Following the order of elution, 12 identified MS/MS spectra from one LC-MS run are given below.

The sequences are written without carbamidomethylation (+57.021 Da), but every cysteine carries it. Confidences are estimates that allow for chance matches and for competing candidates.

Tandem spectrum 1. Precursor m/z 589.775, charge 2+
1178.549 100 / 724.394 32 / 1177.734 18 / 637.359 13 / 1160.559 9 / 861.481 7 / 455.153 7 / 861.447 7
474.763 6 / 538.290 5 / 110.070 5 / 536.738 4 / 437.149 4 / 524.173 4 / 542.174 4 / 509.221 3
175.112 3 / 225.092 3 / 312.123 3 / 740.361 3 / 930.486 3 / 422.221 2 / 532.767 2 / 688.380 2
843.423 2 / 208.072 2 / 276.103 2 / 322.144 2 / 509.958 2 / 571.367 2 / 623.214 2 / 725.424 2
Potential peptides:
#1 DDSHSVVYTR: 0.90
Formula: C49H75N15O19 | Calculated mass: 1177.5364 Da | Precursor neutral mass: 1177.535 Da
Fragment assignments:
1178.549 100 "n/a" / 724.394 32 "y6" / 1177.734 18 "n/a" / 637.359 13 "y5" / 1160.559 9 "n/a" / 861.481 7 "n/a" / 455.153 7 "b4" / 861.447 7 "y7"
474.763 6 "n/a" / 538.290 5 "y4" / 110.070 5 "imm(H)" / 536.738 4 "n/a" / 437.149 4 "n/a" / 524.173 4 "b5-H2O" / 542.174 4 "b5" / 509.221 3 "n/a"
175.112 3 "n/a" / 225.092 3 "n/a" / 312.123 3 "b6-H2O²⁺" / 740.361 3 "n/a" / 930.486 3 "y8-H2O" / 422.221 2 "y7-H2O²⁺" / 532.767 2 "n/a" / 688.380 2 "n/a"
843.423 2 "y7-H2O" / 208.072 2 "n/a" / 276.103 2 "n/a" / 322.144 2 "n/a" / 509.958 2 "n/a" / 571.367 2 "n/a" / 623.214 2 "n/a" / 725.424 2 "n/a"

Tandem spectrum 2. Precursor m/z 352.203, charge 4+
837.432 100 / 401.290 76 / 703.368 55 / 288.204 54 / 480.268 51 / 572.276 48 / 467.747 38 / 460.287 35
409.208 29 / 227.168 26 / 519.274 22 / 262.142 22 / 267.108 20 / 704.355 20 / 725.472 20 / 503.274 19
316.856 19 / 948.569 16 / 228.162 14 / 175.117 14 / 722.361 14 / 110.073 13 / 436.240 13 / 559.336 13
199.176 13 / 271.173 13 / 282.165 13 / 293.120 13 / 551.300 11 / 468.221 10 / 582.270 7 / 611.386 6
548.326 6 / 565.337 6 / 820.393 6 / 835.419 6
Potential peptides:
#1 RVSHIEDPALIR: 0.99
Formula: C61H104N20O18 | Calculated mass: 1404.7837 Da | Precursor neutral mass: 1404.783 Da
Fragment assignments:
837.432 100 "b7" / 401.290 76 "y3" / 703.368 55 "n/a" / 288.204 54 "y2" / 480.268 51 "b4" / 572.276 48 "n/a" / 467.747 38 "b8²⁺" / 460.287 35 "n/a"
409.208 29 "n/a" / 227.168 26 "n/a" / 519.274 22 "n/a" / 262.142 22 "n/a" / 267.108 20 "n/a" / 704.355 20 "n/a" / 725.472 20 "n/a" / 503.274 19 "n/a"
316.856 19 "n/a" / 948.569 16 "n/a" / 228.162 14 "n/a" / 175.117 14 "y1" / 722.361 14 "n/a" / 110.073 13 "imm(H)" / 436.240 13 "n/a" / 559.336 13 "n/a"
199.176 13 "n/a" / 271.173 13 "y2-NH3" / 282.165 13 "n/a" / 293.120 13 "n/a" / 551.300 11 "b10-NH3²⁺" / 468.221 10 "n/a" / 582.270 7 "n/a" / 611.386 6 "n/a"
548.326 6 "n/a" / 565.337 6 "n/a" / 820.393 6 "b7-NH3" / 835.419 6 "n/a"

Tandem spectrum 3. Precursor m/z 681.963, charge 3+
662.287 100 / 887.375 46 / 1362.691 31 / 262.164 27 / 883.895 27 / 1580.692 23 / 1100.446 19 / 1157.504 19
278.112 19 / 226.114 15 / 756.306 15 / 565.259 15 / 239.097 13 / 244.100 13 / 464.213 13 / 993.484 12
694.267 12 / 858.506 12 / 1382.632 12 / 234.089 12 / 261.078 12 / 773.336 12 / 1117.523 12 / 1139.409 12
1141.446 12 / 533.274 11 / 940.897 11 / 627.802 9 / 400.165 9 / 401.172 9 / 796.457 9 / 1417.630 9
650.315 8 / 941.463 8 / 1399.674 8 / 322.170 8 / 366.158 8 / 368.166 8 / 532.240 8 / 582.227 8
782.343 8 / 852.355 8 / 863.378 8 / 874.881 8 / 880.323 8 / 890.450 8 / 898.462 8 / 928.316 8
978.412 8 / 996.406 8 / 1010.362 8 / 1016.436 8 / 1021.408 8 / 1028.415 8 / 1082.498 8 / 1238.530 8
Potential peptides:
#1 YNWYYHTEPQPGMDSR: 0.90
Formula: C92H122N24O28S | Calculated mass: 2042.8581 Da | Precursor neutral mass: 2042.867 Da
Fragment assignments:
662.287 100 "y6" / 887.375 46 "n/a" / 1362.691 31 "n/a" / 262.164 27 "n/a" / 883.895 27 "n/a" / 1580.692 23 "y13" / 1100.446 19 "y10-NH3" / 1157.504 19 "n/a"
278.112 19 "b2" / 226.114 15 "n/a" / 756.306 15 "n/a" / 565.259 15 "n/a" / 239.097 13 "n/a" / 244.100 13 "n/a" / 464.213 13 "n/a" / 993.484 12 "n/a"
694.267 12 "n/a" / 858.506 12 "n/a" / 1382.632 12 "n/a" / 234.089 12 "n/a" / 261.078 12 "n/a" / 773.336 12 "n/a" / 1117.523 12 "n/a" / 1139.409 12 "n/a"
1141.446 12 "n/a" / 533.274 11 "n/a" / 940.897 11 "y15²⁺" / 627.802 9 "n/a" / 400.165 9 "n/a" / 401.172 9 "n/a" / 796.457 9 "n/a" / 1417.630 9 "y12"
650.315 8 "n/a" / 941.463 8 "n/a" / 1399.674 8 "n/a" / 322.170 8 "n/a" / 366.158 8 "n/a" / 368.166 8 "n/a" / 532.240 8 "n/a" / 582.227 8 "n/a"
782.343 8 "n/a" / 852.355 8 "n/a" / 863.378 8 "n/a" / 874.881 8 "y14-H2O²⁺" / 880.323 8 "n/a" / 890.450 8 "n/a" / 898.462 8 "n/a" / 928.316 8 "n/a"
978.412 8 "n/a" / 996.406 8 "n/a" / 1010.362 8 "n/a" / 1016.436 8 "y9" / 1021.408 8 "n/a" / 1028.415 8 "b7" / 1082.498 8 "n/a" / 1238.530 8 "n/a"

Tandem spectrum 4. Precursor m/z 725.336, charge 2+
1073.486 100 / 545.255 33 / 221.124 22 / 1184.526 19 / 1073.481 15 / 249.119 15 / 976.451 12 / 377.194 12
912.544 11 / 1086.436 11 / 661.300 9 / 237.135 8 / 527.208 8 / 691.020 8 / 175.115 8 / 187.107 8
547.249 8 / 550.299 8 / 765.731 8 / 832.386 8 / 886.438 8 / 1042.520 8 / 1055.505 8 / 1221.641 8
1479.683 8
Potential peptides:
#1 TFQPGSWTPEDGK: 0.90
Formula: C65H92N16O22 | Calculated mass: 1448.6572 Da | Precursor neutral mass: 1448.657 Da
Fragment assignments:
1073.486 100 "y10" / 545.255 33 "y5" / 221.124 22 "a2" / 1184.526 19 "y11-NH3" / 1073.481 15 "n/a" / 249.119 15 "b2" / 976.451 12 "y9" / 377.194 12 "n/a"
912.544 11 "n/a" / 1086.436 11 "n/a" / 661.300 9 "n/a" / 237.135 8 "n/a" / 527.208 8 "n/a" / 691.020 8 "n/a" / 175.115 8 "n/a" / 187.107 8 "y2-NH3"
547.249 8 "n/a" / 550.299 8 "n/a" / 765.731 8 "n/a" / 832.386 8 "y7" / 886.438 8 "n/a" / 1042.520 8 "n/a" / 1055.505 8 "n/a" / 1221.641 8 "n/a"
1479.683 8 "n/a"

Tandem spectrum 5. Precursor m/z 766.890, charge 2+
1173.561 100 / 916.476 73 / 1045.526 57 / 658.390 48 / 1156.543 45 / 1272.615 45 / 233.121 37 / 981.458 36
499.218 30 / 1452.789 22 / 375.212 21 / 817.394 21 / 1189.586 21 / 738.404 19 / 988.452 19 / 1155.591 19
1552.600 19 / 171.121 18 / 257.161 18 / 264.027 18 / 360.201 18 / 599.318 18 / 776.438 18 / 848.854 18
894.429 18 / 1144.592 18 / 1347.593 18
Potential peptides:
#1 M[+15.9949]LVQEEELQEIR: 0.90
Formula: C64H109N17O24S | Calculated mass: 1531.7552 Da | Precursor neutral mass: 1531.765 Da
Fragment assignments:
1173.561 100 "y9" / 916.476 73 "y7" / 1045.526 57 "y8" / 658.390 48 "y5" / 1156.543 45 "y9-NH3" / 1272.615 45 "n/a" / 233.121 37 "n/a" / 981.458 36 "n/a"
499.218 30 "n/a" / 1452.789 22 "n/a" / 375.212 21 "n/a" / 817.394 21 "n/a" / 1189.586 21 "n/a" / 738.404 19 "n/a" / 988.452 19 "b8" / 1155.591 19 "n/a"
1552.600 19 "n/a" / 171.121 18 "n/a" / 257.161 18 "n/a" / 264.027 18 "n/a" / 360.201 18 "b3" / 599.318 18 "n/a" / 776.438 18 "n/a" / 848.854 18 "n/a"
894.429 18 "n/a" / 1144.592 18 "n/a" / 1347.593 18 "n/a"

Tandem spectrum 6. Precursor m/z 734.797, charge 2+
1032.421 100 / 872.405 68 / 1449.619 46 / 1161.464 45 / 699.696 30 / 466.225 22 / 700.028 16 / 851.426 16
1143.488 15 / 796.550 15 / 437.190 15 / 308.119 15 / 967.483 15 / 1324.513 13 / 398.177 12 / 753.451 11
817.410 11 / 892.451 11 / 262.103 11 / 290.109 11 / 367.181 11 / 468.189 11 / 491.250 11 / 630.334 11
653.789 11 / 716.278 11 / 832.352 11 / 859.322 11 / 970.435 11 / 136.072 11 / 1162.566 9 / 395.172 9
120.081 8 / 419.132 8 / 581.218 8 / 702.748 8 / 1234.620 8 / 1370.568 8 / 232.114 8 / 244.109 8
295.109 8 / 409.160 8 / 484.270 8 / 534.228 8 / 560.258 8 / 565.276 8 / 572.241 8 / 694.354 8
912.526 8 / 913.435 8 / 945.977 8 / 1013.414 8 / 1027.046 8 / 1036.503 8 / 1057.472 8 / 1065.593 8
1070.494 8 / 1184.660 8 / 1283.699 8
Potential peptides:
#1 GSYECFCVDGFK: 0.90
Formula: C64H89N15O21S2 | Calculated mass: 1467.5799 Da | Precursor neutral mass: 1467.579 Da
Fragment assignments:
1032.421 100 "y8" / 872.405 68 "y7" / 1449.619 46 "n/a" / 1161.464 45 "y9" / 699.696 30 "n/a" / 466.225 22 "y4" / 700.028 16 "n/a" / 851.426 16 "n/a"
1143.488 15 "n/a" / 796.550 15 "n/a" / 437.190 15 "n/a" / 308.119 15 "b3" / 967.483 15 "n/a" / 1324.513 13 "y10" / 398.177 12 "n/a" / 753.451 11 "n/a"
817.410 11 "n/a" / 892.451 11 "n/a" / 262.103 11 "n/a" / 290.109 11 "b3-H2O" / 367.181 11 "n/a" / 468.189 11 "n/a" / 491.250 11 "n/a" / 630.334 11 "n/a"
653.789 11 "n/a" / 716.278 11 "n/a" / 832.352 11 "n/a" / 859.322 11 "n/a" / 970.435 11 "n/a" / 136.072 11 "imm(Y)" / 1162.566 9 "n/a" / 395.172 9 "n/a"
120.081 8 "imm(F)" / 419.132 8 "n/a" / 581.218 8 "n/a" / 702.748 8 "n/a" / 1234.620 8 "n/a" / 1370.568 8 "n/a" / 232.114 8 "n/a" / 244.109 8 "n/a"
295.109 8 "n/a" / 409.160 8 "n/a" / 484.270 8 "n/a" / 534.228 8 "n/a" / 560.258 8 "n/a" / 565.276 8 "n/a" / 572.241 8 "y9-H2O²⁺" / 694.354 8 "n/a"
912.526 8 "n/a" / 913.435 8 "n/a" / 945.977 8 "n/a" / 1013.414 8 "n/a" / 1027.046 8 "n/a" / 1036.503 8 "n/a" / 1057.472 8 "n/a" / 1065.593 8 "n/a"
1070.494 8 "n/a" / 1184.660 8 "n/a" / 1283.699 8 "n/a"

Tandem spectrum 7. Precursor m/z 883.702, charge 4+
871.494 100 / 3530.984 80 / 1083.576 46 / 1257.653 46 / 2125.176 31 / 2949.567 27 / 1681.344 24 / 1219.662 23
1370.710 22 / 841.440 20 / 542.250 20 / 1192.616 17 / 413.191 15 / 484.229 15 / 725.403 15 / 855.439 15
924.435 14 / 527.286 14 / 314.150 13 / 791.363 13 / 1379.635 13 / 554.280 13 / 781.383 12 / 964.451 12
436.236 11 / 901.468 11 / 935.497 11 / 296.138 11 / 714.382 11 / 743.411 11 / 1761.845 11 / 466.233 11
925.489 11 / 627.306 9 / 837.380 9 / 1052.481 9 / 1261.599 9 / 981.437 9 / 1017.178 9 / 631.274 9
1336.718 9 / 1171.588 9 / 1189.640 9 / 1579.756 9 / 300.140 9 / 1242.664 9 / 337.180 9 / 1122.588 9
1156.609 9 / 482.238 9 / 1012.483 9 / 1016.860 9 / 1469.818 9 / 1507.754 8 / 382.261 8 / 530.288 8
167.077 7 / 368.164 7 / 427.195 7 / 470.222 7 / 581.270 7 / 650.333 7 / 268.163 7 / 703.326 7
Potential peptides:
#1 IGPSEVENALMEHPAVSETAVISSPDPSRGEVVK: 0.90
Formula: C151H247N41O54S | Calculated mass: 3530.7563 Da | Precursor neutral mass: 3530.779 Da
Fragment assignments:
871.494 100 "y8" / 3530.984 80 "n/a" / 1083.576 46 "y10" / 1257.653 46 "y12" / 2125.176 31 "n/a" / 2949.567 27 "n/a" / 1681.344 24 "y32²⁺" / 1219.662 23 "n/a"
1370.710 22 "y13" / 841.440 20 "y24³⁺" / 542.250 20 "internal PSEVE" / 1192.616 17 "n/a" / 413.191 15 "n/a" / 484.229 15 "n/a" / 725.403 15 "n/a" / 855.439 15 "n/a"
924.435 14 "n/a" / 527.286 14 "n/a" / 314.150 13 "n/a" / 791.363 13 "n/a" / 1379.635 13 "n/a" / 554.280 13 "n/a" / 781.383 12 "n/a" / 964.451 12 "n/a"
436.236 11 "n/a" / 901.468 11 "n/a" / 935.497 11 "n/a" / 296.138 11 "n/a" / 714.382 11 "n/a" / 743.411 11 "n/a" / 1761.845 11 "b17" / 466.233 11 "b5-H2O"
925.489 11 "n/a" / 627.306 9 "n/a" / 837.380 9 "n/a" / 1052.481 9 "n/a" / 1261.599 9 "n/a" / 981.437 9 "n/a" / 1017.178 9 "n/a" / 631.274 9 "n/a"
1336.718 9 "n/a" / 1171.588 9 "n/a" / 1189.640 9 "n/a" / 1579.756 9 "n/a" / 300.140 9 "n/a" / 1242.664 9 "n/a" / 337.180 9 "n/a" / 1122.588 9 "y22-H2O²⁺"
1156.609 9 "n/a" / 482.238 9 "n/a" / 1012.483 9 "n/a" / 1016.860 9 "y29³⁺" / 1469.818 9 "y14" / 1507.754 8 "n/a" / 382.261 8 "n/a" / 530.288 8 "n/a"
167.077 7 "n/a" / 368.164 7 "n/a" / 427.195 7 "n/a" / 470.222 7 "n/a" / 581.270 7 "n/a" / 650.333 7 "n/a" / 268.163 7 "b3" / 703.326 7 "n/a"

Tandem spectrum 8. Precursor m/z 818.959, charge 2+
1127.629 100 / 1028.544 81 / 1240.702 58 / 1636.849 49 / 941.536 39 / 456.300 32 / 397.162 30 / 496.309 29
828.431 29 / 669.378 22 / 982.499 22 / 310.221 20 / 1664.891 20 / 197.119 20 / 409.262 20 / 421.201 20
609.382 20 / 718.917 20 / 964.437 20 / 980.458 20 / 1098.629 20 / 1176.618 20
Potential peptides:
#1 AEPVIVSLEENPLVK: 0.90
Formula: C74H125N17O24 | Calculated mass: 1635.9083 Da | Precursor neutral mass: 1635.903 Da
Fragment assignments:
1127.629 100 "y10" / 1028.544 81 "y9" / 1240.702 58 "y11" / 1636.849 49 "n/a" / 941.536 39 "y8" / 456.300 32 "n/a" / 397.162 30 "n/a" / 496.309 29 "internal PVIVS"
828.431 29 "y7" / 669.378 22 "n/a" / 982.499 22 "n/a" / 310.221 20 "n/a" / 1664.891 20 "n/a" / 197.119 20 "n/a" / 409.262 20 "n/a" / 421.201 20 "n/a"
609.382 20 "n/a" / 718.917 20 "y13²⁺" / 964.437 20 "n/a" / 980.458 20 "n/a" / 1098.629 20 "n/a" / 1176.618 20 "n/a"

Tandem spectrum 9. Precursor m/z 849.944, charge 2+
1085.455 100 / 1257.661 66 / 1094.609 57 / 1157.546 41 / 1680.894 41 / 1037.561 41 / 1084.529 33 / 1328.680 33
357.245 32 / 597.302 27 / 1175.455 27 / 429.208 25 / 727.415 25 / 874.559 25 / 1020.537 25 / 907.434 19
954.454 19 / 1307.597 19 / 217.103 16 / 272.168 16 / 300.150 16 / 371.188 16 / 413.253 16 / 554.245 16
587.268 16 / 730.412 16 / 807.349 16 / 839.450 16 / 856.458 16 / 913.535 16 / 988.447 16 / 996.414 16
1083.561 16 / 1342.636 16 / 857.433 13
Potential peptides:
#1 QLEAYGYFLPIQTR: 0.90
Formula: C80H119N19O22 | Calculated mass: 1697.8777 Da | Precursor neutral mass: 1697.873 Da
Fragment assignments:
1085.455 100 "n/a" / 1257.661 66 "y10" / 1094.609 57 "y9" / 1157.546 41 "n/a" / 1680.894 41 "n/a" / 1037.561 41 "y8" / 1084.529 33 "n/a" / 1328.680 33 "y11"
357.245 32 "n/a" / 597.302 27 "n/a" / 1175.455 27 "n/a" / 429.208 25 "n/a" / 727.415 25 "n/a" / 874.559 25 "n/a" / 1020.537 25 "y8-NH3" / 907.434 19 "n/a"
954.454 19 "b8-H2O" / 1307.597 19 "n/a" / 217.103 16 "n/a" / 272.168 16 "n/a" / 300.150 16 "n/a" / 371.188 16 "b3" / 413.253 16 "n/a" / 554.245 16 "n/a"
587.268 16 "b5-H2O" / 730.412 16 "n/a" / 807.349 16 "b7-H2O" / 839.450 16 "n/a" / 856.458 16 "n/a" / 913.535 16 "n/a" / 988.447 16 "n/a" / 996.414 16 "n/a"
1083.561 16 "n/a" / 1342.636 16 "n/a" / 857.433 13 "n/a"

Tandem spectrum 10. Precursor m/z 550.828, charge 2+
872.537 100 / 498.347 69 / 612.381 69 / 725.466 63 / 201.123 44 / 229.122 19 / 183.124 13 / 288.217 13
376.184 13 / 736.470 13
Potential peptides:
#1 DIFINPLIR: 0.99
Formula: C52H85N13O13 | Calculated mass: 1099.6390 Da | Precursor neutral mass: 1099.641 Da
Fragment assignments:
872.537 100 "y7" / 498.347 69 "y4" / 612.381 69 "y5" / 725.466 63 "y6" / 201.123 44 "a2" / 229.122 19 "b2" / 183.124 13 "n/a" / 288.217 13 "n/a"
376.184 13 "b3" / 736.470 13 "n/a"

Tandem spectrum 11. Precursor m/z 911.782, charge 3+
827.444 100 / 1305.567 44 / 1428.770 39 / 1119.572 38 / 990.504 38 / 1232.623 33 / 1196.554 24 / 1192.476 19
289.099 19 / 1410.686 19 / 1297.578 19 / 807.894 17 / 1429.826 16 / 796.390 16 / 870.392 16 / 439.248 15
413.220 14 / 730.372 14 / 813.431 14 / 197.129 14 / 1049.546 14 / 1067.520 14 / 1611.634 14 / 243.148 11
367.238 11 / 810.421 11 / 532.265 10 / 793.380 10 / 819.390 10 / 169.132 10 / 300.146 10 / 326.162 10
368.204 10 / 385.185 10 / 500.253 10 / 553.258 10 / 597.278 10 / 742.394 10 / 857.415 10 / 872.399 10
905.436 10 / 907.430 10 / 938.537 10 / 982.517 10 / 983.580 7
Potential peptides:
#1 CQFGPTDKEEIPVLEYPLQQWR: 0.90
Formula: C124H185N31O37S | Calculated mass: 2732.3268 Da | Precursor neutral mass: 2732.324 Da
Fragment assignments:
827.444 100 "y6" / 1305.567 44 "b11" / 1428.770 39 "y11" / 1119.572 38 "y8" / 990.504 38 "y7" / 1232.623 33 "y9" / 1196.554 24 "n/a" / 1192.476 19 "b10"
289.099 19 "b2" / 1410.686 19 "n/a" / 1297.578 19 "n/a" / 807.894 17 "b14²⁺" / 1429.826 16 "n/a" / 796.390 16 "n/a" / 870.392 16 "n/a" / 439.248 15 "internal EIPV"
413.220 14 "n/a" / 730.372 14 "n/a" / 813.431 14 "n/a" / 197.129 14 "n/a" / 1049.546 14 "n/a" / 1067.520 14 "n/a" / 1611.634 14 "n/a" / 243.148 11 "n/a"
367.238 11 "n/a" / 810.421 11 "y6-NH3" / 532.265 10 "n/a" / 793.380 10 "n/a" / 819.390 10 "n/a" / 169.132 10 "n/a" / 300.146 10 "n/a" / 326.162 10 "n/a"
368.204 10 "n/a" / 385.185 10 "n/a" / 500.253 10 "n/a" / 553.258 10 "n/a" / 597.278 10 "n/a" / 742.394 10 "n/a" / 857.415 10 "n/a" / 872.399 10 "b15²⁺"
905.436 10 "n/a" / 907.430 10 "n/a" / 938.537 10 "n/a" / 982.517 10 "n/a" / 983.580 7 "n/a"

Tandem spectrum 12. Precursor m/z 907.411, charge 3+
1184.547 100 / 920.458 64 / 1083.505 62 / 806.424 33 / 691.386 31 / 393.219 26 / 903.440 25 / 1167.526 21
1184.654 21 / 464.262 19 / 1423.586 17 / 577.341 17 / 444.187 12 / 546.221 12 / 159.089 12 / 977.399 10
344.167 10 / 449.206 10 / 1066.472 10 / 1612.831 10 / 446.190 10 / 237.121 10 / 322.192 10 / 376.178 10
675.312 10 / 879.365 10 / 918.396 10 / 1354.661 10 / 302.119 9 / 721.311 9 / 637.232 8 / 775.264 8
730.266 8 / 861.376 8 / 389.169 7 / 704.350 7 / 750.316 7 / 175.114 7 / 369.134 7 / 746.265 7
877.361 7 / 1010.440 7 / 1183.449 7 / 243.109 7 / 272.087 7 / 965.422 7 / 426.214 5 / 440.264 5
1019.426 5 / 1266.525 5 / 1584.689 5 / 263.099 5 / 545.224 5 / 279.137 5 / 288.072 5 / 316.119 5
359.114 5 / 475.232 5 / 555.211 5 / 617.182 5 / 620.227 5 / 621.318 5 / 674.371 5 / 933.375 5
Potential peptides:
#1 TSWDFIEGEADDGITYNDNLAAFR: 0.90
Formula: C120H170N30O43 | Calculated mass: 2719.2038 Da | Precursor neutral mass: 2719.211 Da
Fragment assignments:
1184.547 100 "y10" / 920.458 64 "y8" / 1083.505 62 "y9" / 806.424 33 "y7" / 691.386 31 "y6" / 393.219 26 "y3" / 903.440 25 "y8-NH3" / 1167.526 21 "y10-NH3"
1184.654 21 "n/a" / 464.262 19 "y4" / 1423.586 17 "b13" / 577.341 17 "y5" / 444.187 12 "n/a" / 546.221 12 "n/a" / 159.089 12 "n/a" / 977.399 10 "n/a"
344.167 10 "n/a" / 449.206 10 "n/a" / 1066.472 10 "n/a" / 1612.831 10 "n/a" / 446.190 10 "n/a" / 237.121 10 "n/a" / 322.192 10 "y2" / 376.178 10 "n/a"
675.312 10 "n/a" / 879.365 10 "n/a" / 918.396 10 "b8-H2O" / 1354.661 10 "y12" / 302.119 9 "n/a" / 721.311 9 "n/a" / 637.232 8 "n/a" / 775.264 8 "n/a"
730.266 8 "n/a" / 861.376 8 "b7-H2O" / 389.169 7 "n/a" / 704.350 7 "n/a" / 750.316 7 "n/a" / 175.114 7 "n/a" / 369.134 7 "n/a" / 746.265 7 "n/a"
877.361 7 "n/a" / 1010.440 7 "n/a" / 1183.449 7 "n/a" / 243.109 7 "n/a" / 272.087 7 "n/a" / 965.422 7 "n/a" / 426.214 5 "n/a" / 440.264 5 "n/a"
1019.426 5 "n/a" / 1266.525 5 "n/a" / 1584.689 5 "n/a" / 263.099 5 "internal DF" / 545.224 5 "n/a" / 279.137 5 "n/a" / 288.072 5 "n/a" / 316.119 5 "n/a"
359.114 5 "n/a" / 475.232 5 "n/a" / 555.211 5 "n/a" / 617.182 5 "n/a" / 620.227 5 "n/a" / 621.318 5 "n/a" / 674.371 5 "y6-NH3" / 933.375 5 "n/a"

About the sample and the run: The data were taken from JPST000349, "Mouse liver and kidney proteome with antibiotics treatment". The origin of the sample is Mus musculus. Liver and kidney membrane fractions (crude and plasma membrane), digested and analysed on a TripleTOF 5600 in information-dependent acquisition mode. The protein sample was treated with trypsin for digestion. The instrument used was TripleTOF 5600.